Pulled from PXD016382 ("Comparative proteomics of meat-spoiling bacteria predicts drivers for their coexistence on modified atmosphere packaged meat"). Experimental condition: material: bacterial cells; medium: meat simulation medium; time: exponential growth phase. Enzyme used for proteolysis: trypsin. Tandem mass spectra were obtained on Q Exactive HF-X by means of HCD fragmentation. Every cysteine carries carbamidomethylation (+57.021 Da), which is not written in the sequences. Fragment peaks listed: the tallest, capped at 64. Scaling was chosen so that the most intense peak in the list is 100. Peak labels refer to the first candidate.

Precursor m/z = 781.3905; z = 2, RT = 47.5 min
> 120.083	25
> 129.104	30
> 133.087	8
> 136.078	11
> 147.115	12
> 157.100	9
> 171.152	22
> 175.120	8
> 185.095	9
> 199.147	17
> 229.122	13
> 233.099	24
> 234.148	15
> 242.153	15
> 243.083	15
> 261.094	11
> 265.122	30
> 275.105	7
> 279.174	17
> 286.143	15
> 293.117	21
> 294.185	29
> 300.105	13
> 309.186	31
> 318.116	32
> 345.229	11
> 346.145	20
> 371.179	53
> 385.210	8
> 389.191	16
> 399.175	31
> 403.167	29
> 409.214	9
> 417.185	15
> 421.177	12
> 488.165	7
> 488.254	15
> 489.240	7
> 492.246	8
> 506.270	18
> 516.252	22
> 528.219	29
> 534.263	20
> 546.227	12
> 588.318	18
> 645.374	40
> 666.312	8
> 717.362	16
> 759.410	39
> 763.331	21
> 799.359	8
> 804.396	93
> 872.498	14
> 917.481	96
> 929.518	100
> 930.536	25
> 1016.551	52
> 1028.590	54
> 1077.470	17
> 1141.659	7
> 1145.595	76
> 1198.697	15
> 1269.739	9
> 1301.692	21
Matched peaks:
ion	m/z
y1+ +R	175.120
y3+ +GL	345.229
y5+ +NE	588.318
y6+ +E	717.362
y7+ +S	804.396
y8+ +I	917.481
y9+ +V	1016.551
y10+ +E	1145.595
y12+ +GV	1301.692
b2+ +EM	261.094
b3+ +G	318.116
b4+ +V	417.185
b5+ +E	546.227
b2-H2O+	243.083
b3-H2O+	300.105
b4-H2O+	399.175
b5-H2O+	528.219
a2+	233.099
a4+	389.191
int. GVE	286.143
int. GVEV	385.210
Peptide call: EMGVEVISENEGLR
Certainty: near certain
Other contenders: -
Mods: none
Chemical formula: C64H108N18O25S
Precursor mass error: +13.5 ppm
Cleavages seen: 10 of 13
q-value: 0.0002
From protein: UDP-N-acetylglucosamine 1-carboxyvinyltransferase (murA, A0A1D2JY01)
Residues whose order the peaks leave open: E1-M2, N10-E11, G12-L13